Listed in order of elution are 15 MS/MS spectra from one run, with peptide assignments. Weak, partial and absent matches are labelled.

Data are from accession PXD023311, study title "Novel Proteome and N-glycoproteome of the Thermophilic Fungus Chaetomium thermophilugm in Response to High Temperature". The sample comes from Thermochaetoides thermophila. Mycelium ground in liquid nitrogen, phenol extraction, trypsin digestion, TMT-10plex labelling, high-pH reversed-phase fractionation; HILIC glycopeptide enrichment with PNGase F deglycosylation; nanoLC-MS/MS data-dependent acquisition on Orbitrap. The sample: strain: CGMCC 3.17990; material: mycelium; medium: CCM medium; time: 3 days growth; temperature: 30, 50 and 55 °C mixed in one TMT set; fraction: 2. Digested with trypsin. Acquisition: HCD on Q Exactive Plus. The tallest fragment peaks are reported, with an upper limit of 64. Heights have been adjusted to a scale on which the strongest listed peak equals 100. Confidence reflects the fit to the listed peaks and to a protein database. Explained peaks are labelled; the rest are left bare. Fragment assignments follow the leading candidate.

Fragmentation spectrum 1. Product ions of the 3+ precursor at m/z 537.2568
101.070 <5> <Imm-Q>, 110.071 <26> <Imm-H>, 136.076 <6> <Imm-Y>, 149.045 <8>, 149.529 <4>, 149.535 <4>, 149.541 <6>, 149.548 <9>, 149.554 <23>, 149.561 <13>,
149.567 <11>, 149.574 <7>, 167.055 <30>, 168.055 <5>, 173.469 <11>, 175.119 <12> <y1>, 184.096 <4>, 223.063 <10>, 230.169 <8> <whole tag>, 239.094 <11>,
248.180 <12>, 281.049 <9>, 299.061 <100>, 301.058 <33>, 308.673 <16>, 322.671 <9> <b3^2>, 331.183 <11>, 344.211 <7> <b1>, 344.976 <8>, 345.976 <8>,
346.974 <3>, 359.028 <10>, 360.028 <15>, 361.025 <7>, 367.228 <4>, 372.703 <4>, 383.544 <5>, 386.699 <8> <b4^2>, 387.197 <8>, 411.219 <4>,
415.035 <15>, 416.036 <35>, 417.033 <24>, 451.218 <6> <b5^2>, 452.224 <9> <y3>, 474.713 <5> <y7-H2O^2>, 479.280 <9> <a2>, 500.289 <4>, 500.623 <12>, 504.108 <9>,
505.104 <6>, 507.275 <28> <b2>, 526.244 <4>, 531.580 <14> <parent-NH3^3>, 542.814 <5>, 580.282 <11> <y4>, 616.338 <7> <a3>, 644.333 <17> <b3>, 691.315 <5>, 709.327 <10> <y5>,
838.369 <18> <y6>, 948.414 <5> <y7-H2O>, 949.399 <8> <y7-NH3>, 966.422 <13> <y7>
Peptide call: [TMT6plex]-NYHQEQ[Deamidated]QYNR [90%] or [TMT6plex]-NYHQEQQ[Deamidated]YNR [5%]
Positional isomers that this scan does not fully resolve.
Modifications: a TMT 6/10/11-plex tag on the N-terminus and deamidation on Q6
Neutral mass: 1608.749 Da

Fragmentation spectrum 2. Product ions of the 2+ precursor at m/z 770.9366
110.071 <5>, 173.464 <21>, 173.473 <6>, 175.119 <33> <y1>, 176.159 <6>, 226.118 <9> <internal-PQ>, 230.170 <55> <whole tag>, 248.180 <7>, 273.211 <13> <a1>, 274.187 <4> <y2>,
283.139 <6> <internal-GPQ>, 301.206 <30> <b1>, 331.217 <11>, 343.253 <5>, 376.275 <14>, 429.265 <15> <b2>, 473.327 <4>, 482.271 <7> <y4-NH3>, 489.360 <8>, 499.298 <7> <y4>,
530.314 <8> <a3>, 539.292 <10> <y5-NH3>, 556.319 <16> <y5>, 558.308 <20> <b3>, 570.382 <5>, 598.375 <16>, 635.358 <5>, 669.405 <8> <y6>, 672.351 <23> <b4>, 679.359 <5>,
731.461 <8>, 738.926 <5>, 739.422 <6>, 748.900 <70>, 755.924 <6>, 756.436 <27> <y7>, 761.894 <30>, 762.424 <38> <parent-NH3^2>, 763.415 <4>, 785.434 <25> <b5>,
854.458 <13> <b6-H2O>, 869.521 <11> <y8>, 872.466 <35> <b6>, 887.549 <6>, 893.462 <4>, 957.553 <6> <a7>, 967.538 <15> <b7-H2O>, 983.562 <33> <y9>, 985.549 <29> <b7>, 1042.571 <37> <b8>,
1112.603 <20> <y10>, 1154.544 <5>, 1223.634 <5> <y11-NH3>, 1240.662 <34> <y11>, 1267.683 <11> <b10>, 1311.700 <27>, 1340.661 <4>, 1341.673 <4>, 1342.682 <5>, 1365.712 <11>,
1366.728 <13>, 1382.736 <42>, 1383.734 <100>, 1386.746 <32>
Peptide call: [TMT6plex]-AQENISLGPQVR [99%]
Modifications: a TMT 6/10/11-plex tag on the N-terminus
Neutral mass: 1539.859 Da

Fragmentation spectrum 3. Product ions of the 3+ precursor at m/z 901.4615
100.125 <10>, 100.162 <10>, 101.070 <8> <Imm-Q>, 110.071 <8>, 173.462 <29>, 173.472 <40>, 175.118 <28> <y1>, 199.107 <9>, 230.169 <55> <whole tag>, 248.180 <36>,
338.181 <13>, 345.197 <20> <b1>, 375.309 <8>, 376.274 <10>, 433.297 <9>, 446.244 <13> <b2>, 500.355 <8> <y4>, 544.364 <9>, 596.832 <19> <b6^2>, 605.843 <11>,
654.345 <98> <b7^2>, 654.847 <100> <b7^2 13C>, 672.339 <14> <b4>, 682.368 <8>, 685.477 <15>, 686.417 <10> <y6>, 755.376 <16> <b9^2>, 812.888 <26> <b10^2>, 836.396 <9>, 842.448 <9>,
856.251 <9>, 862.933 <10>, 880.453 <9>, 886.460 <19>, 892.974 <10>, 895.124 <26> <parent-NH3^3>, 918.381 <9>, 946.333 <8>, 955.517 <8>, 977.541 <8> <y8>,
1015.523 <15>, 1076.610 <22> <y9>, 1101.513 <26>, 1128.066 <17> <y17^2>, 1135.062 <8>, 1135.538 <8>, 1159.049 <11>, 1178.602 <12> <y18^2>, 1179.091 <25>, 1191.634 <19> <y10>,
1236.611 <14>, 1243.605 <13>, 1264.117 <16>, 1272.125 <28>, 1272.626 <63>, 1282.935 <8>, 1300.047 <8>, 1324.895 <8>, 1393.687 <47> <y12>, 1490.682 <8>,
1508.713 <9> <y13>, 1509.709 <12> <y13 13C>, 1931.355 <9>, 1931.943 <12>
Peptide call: [TMT6plex]-DTPEYK[TMT6plex]N[Deamidated]SDDVYQGEIIVR via the M+2 peak [90%]
Modifications: a TMT 6/10/11-plex tag on the N-terminus, a TMT 6/10/11-plex tag on K6 and deamidation on N7
Neutral mass: 2701.363 Da (M+2 peak)

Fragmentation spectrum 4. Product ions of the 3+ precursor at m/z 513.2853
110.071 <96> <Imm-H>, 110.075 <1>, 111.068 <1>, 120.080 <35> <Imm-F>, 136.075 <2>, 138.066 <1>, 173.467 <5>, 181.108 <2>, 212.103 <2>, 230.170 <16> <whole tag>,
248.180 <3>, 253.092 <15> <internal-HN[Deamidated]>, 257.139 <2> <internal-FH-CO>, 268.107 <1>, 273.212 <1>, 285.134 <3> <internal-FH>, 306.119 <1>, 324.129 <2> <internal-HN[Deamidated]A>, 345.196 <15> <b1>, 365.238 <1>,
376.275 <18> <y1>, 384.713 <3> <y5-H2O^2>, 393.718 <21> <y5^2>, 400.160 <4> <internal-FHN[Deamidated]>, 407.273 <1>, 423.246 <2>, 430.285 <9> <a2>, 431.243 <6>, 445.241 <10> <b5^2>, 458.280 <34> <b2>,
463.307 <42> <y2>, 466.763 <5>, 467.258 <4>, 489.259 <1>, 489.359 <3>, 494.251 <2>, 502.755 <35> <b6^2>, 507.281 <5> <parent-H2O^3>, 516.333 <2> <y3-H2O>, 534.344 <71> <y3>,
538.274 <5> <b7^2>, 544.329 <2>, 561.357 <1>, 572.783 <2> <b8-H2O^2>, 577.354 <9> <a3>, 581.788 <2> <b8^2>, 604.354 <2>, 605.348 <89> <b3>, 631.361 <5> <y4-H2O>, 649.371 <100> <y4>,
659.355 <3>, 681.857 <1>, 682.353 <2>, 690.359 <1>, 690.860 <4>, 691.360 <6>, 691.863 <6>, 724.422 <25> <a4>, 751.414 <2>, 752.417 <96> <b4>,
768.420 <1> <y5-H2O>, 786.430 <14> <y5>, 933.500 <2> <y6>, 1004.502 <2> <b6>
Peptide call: [TMT6plex]-DIFFHN[Deamidated]ASK[TMT6plex] [99%]
Modifications: a TMT 6/10/11-plex tag on the N-terminus, deamidation on N6 and a TMT 6/10/11-plex tag on K9
Neutral mass: 1536.834 Da

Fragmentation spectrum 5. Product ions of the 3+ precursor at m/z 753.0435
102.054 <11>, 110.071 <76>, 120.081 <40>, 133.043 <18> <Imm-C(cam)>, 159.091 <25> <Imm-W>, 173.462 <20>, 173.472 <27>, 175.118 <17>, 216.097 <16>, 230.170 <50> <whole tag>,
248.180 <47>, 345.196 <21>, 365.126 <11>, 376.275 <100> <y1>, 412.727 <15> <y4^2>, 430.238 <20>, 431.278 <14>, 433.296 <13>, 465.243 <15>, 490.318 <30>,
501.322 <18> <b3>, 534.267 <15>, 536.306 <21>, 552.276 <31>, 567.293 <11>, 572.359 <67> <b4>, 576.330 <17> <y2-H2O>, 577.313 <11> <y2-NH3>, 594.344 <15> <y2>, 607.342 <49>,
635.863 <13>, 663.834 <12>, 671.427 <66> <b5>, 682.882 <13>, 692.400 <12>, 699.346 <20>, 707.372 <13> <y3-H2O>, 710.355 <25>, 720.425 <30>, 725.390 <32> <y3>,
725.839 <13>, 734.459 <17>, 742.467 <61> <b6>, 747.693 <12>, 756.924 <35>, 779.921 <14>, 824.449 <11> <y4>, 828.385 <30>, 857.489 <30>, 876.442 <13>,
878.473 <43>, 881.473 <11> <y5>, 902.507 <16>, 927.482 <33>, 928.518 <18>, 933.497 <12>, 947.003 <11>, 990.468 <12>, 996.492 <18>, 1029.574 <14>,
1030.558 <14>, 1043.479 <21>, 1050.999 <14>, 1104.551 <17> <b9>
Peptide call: [TMT6plex]-SLAAVAC[Carbamidomethyl]SDGTNGVMW[Dioxidation]K[TMT6plex] [90%]
Modifications: a TMT 6/10/11-plex tag on the N-terminus, carbamidomethylation on C7, dioxidation on W16 and a TMT 6/10/11-plex tag on K17
Neutral mass: 2256.109 Da

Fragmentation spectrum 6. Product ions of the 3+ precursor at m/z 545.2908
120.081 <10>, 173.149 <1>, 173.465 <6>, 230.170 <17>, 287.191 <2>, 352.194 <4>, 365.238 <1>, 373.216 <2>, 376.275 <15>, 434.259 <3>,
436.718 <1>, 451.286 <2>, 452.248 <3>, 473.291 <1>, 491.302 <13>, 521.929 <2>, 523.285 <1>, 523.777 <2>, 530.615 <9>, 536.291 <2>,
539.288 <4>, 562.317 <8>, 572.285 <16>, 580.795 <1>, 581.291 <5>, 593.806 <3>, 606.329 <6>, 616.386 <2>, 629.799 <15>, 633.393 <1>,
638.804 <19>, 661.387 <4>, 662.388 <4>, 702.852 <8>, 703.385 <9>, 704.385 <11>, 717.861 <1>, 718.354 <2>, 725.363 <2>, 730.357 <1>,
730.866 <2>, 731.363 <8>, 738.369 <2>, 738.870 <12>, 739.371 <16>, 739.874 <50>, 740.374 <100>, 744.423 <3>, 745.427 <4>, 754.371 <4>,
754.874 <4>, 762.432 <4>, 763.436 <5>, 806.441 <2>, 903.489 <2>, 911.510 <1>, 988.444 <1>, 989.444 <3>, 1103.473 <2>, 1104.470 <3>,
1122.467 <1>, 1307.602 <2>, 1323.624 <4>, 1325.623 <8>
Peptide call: unknown
Neutral mass: 1632.851 Da

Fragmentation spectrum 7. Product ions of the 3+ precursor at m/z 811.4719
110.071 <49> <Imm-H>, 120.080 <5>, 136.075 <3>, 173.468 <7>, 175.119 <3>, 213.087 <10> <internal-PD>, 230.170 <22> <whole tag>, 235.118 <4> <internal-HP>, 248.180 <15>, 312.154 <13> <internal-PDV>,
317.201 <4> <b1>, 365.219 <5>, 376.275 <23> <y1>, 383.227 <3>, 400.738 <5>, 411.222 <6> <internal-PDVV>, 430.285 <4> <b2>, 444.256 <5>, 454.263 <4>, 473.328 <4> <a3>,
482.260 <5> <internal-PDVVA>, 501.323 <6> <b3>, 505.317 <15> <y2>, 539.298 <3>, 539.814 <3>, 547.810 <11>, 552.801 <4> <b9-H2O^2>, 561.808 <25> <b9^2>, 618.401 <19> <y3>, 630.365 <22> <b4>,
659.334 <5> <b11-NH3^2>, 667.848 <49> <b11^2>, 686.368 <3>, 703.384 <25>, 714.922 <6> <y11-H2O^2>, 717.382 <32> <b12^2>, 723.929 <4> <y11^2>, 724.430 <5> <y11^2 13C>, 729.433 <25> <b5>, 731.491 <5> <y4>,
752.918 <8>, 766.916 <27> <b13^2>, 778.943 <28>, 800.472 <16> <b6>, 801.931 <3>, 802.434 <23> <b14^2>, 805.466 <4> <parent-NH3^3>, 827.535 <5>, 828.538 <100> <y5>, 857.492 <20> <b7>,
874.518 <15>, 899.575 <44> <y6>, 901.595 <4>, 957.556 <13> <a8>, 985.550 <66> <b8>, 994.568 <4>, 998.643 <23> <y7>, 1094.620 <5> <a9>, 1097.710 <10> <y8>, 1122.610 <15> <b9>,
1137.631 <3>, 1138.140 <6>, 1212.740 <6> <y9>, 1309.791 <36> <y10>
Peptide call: [TMT6plex]-SLAEVAGQHPDVVAPILEK[TMT6plex] via the M+1 peak [99%]
Modifications: a TMT 6/10/11-plex tag on the N-terminus and a TMT 6/10/11-plex tag on K19
Neutral mass: 2431.394 Da (M+1 peak)

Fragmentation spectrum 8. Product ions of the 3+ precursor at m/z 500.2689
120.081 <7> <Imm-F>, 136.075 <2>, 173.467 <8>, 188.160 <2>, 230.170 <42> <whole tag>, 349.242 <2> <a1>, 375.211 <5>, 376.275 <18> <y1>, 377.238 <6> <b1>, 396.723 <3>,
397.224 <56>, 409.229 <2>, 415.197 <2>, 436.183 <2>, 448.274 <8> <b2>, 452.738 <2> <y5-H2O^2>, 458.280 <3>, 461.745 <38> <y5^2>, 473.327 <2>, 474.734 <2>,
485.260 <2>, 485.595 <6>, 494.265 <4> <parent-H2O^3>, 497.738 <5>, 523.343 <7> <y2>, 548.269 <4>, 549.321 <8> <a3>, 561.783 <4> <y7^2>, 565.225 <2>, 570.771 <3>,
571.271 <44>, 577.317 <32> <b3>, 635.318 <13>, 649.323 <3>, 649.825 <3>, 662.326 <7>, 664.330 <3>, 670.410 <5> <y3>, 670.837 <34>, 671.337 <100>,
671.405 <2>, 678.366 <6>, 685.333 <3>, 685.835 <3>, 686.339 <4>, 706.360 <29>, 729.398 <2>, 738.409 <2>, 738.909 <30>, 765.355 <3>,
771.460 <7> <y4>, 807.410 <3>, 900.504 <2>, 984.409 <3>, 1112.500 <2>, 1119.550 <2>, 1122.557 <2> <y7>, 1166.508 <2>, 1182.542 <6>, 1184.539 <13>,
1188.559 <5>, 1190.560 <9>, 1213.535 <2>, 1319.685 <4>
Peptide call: [TMT6plex]-FAEETFFK[TMT6plex] with a sodium ion in place of a proton (+21.982 Da); the site is not settled [90%]
Neutral mass: 1497.785 Da

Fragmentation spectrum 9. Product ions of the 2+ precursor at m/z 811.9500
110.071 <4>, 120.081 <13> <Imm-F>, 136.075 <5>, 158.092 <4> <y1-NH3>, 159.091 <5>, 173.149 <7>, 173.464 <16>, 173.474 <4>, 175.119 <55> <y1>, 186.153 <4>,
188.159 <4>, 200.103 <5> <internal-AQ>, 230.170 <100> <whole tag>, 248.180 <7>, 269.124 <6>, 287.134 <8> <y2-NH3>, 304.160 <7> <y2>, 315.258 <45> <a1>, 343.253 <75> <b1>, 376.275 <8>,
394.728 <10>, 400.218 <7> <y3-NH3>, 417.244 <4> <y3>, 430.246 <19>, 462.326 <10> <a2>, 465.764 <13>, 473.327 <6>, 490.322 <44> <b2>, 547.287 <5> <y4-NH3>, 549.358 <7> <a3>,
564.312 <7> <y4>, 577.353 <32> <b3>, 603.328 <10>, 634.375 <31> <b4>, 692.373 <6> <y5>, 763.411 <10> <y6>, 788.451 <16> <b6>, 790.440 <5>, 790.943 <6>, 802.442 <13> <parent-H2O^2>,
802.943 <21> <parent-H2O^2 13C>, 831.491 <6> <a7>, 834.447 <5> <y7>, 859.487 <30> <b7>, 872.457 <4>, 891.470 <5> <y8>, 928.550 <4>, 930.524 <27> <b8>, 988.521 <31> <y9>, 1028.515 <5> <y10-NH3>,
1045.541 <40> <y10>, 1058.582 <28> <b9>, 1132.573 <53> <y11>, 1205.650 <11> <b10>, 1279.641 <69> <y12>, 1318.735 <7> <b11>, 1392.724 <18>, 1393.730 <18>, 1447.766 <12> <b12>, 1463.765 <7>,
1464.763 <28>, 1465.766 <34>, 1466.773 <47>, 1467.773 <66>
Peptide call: [TMT6plex]-LFSGPGAAQFLER via the M+1 peak [99%]
Modifications: a TMT 6/10/11-plex tag on the N-terminus
Neutral mass: 1621.885 Da (M+1 peak)

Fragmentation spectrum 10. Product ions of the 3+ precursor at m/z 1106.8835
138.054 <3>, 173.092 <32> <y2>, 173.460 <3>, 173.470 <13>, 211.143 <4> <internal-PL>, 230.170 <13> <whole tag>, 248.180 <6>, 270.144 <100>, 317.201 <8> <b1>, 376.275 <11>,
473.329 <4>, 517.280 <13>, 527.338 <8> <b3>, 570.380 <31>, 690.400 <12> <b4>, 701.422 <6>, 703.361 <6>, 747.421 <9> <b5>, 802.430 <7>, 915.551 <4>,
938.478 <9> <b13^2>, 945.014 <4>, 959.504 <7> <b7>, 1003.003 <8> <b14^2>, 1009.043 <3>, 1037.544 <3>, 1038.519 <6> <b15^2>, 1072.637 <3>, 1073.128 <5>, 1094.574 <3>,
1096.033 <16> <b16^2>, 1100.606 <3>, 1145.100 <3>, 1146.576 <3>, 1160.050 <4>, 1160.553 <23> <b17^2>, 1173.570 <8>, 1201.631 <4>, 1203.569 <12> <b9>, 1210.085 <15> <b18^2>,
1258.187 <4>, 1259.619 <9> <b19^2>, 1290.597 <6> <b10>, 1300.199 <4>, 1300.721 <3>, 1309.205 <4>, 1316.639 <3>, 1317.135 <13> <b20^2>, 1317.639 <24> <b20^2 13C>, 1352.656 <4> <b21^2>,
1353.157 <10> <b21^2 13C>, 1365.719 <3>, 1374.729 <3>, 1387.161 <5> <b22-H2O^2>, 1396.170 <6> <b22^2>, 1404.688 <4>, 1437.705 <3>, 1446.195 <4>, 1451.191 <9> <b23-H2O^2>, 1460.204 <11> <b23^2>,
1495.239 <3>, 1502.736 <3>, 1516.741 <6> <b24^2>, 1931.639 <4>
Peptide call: [TMT6plex]-SPLYGPDEDSPMK[TMT6plex]EADEVVDASQLP[Oxidation]PG via the M+1 peak [60%] or [TMT6plex]-SPLYGPDEDSPMK[TMT6plex]EADEVVDASQLPP[Oxidation]G via the M+1 peak [25%]
Positional isomers that this scan does not fully resolve.
Neutral mass: 3317.629 Da (M+1 peak)

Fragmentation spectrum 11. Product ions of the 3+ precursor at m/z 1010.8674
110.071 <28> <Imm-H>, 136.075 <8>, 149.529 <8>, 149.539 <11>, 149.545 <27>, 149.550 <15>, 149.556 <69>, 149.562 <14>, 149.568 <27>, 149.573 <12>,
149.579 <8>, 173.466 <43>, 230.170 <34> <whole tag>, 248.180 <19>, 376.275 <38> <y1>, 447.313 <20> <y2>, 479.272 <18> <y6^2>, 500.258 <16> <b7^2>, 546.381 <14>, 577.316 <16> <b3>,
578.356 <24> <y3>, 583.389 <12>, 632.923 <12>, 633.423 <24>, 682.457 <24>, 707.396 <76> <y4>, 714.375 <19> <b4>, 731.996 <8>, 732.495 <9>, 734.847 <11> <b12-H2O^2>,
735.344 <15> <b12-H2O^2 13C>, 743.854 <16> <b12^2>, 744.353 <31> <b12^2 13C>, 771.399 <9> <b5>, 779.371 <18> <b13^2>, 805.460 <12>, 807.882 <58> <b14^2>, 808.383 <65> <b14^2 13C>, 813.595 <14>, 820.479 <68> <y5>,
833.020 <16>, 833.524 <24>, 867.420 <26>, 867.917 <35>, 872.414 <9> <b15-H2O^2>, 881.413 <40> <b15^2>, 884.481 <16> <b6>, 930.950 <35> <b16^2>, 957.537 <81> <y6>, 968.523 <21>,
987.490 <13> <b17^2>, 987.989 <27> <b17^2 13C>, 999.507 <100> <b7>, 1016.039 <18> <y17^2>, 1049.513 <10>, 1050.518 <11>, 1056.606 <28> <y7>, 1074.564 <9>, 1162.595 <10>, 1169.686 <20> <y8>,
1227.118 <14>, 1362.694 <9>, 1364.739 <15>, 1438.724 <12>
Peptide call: [TMT6plex]-AFEHGLDPSSSEAGFVLVHIEMAK[TMT6plex] via the M+1 peak [99%]
Modifications: a TMT 6/10/11-plex tag on the N-terminus and a TMT 6/10/11-plex tag on K24
Neutral mass: 3029.580 Da (M+1 peak)

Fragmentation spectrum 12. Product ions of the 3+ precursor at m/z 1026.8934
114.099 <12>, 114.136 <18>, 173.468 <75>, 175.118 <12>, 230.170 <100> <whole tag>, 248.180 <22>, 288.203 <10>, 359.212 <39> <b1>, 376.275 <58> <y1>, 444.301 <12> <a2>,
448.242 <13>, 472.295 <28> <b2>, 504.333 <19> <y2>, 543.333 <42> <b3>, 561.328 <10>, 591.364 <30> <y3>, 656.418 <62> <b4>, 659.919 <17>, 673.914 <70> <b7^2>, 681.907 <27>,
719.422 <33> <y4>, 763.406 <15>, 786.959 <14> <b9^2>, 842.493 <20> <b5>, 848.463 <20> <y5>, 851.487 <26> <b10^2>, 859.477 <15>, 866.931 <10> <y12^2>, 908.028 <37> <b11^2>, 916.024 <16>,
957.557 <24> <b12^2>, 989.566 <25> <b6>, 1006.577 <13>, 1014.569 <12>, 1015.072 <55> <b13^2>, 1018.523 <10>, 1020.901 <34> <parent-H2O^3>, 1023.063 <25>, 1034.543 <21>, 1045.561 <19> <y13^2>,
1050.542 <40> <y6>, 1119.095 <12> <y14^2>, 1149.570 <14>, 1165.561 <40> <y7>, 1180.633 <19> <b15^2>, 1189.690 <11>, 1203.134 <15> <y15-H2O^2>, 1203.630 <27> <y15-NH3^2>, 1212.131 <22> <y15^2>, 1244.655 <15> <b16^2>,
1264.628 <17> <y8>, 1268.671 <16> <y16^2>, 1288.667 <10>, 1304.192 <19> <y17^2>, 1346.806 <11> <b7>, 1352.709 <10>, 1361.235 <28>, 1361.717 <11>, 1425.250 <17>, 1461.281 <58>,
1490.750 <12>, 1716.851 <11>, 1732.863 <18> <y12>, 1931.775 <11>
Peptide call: [TMT6plex]-EIALWFK[TMT6plex]PEELVDW[Oxidation]EQSQK[TMT6plex] [75%] or none of these [25%]
Neutral mass: 3077.658 Da

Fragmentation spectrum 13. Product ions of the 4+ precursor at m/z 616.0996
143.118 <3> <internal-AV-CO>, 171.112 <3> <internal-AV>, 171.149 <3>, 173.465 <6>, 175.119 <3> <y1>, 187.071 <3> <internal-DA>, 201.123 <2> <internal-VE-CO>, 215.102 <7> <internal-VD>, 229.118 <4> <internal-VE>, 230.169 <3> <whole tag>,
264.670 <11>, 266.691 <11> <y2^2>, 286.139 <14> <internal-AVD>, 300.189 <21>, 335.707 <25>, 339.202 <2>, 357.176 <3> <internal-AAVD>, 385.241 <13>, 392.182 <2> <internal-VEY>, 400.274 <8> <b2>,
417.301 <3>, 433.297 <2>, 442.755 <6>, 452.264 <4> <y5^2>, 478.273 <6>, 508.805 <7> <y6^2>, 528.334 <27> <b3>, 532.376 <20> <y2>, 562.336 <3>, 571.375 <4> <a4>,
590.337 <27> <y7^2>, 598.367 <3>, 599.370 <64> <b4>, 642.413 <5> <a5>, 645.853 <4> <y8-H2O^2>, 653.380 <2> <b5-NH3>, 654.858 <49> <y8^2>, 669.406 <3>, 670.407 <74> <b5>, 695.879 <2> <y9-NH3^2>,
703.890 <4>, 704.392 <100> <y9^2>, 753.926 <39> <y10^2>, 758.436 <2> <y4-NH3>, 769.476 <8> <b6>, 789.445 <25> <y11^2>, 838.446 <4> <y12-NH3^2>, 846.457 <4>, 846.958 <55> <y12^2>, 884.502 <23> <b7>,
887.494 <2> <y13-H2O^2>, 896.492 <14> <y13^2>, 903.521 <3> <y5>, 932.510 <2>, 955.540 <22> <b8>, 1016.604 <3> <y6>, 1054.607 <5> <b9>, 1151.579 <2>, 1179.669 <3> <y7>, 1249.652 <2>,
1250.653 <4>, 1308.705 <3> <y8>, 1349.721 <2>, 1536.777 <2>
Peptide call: [TMT6plex]-GIQAAVDAVVEYLQQN[Deamidated]K[TMT6plex]R [98%]
Modifications: a TMT 6/10/11-plex tag on the N-terminus, deamidation on N16 and a TMT 6/10/11-plex tag on K17
Neutral mass: 2460.369 Da

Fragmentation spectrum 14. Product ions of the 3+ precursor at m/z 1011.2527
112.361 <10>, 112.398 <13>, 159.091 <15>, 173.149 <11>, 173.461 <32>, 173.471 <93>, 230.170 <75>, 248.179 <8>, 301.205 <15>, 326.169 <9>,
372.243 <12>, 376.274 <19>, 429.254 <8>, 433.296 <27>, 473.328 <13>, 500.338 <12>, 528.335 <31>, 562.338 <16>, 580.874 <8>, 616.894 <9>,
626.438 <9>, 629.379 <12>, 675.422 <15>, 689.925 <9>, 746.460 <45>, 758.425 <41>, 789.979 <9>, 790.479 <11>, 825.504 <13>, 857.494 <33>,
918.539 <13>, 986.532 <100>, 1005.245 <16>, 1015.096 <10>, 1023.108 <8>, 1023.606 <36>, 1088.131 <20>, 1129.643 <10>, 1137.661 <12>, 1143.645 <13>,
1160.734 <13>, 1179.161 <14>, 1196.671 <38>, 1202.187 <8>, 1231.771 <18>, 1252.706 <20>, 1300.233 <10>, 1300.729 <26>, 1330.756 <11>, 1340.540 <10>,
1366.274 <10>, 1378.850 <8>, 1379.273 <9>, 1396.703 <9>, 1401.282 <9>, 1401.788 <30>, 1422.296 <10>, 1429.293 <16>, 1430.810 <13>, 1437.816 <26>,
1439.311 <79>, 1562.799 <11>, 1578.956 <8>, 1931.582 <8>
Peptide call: unassigned
Neutral mass: 3030.736 Da

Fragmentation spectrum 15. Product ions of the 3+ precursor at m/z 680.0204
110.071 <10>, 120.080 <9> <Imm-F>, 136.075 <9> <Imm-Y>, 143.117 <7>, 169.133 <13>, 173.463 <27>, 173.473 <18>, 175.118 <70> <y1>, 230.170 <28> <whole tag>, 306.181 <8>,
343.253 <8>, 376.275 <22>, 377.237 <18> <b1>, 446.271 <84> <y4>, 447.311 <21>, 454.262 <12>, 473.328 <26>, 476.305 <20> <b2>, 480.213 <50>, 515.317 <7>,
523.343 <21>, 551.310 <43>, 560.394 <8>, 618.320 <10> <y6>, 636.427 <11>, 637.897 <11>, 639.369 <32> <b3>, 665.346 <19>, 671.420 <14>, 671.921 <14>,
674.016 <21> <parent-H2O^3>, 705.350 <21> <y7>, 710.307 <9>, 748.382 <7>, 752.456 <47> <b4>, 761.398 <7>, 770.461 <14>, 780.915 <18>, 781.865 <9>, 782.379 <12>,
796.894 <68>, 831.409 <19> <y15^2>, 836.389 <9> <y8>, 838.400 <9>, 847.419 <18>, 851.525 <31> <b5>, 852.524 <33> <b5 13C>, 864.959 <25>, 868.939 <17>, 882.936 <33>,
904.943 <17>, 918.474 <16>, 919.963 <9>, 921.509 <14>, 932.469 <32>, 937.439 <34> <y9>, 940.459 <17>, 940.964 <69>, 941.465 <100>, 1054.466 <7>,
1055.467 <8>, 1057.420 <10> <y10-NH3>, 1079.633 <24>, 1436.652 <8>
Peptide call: [TMT6plex]-FVYLVLDTMSGDTAVR, carrying a sodium ion in place of a proton (+21.982 Da) at an undetermined site [90%]
Neutral mass: 2037.039 Da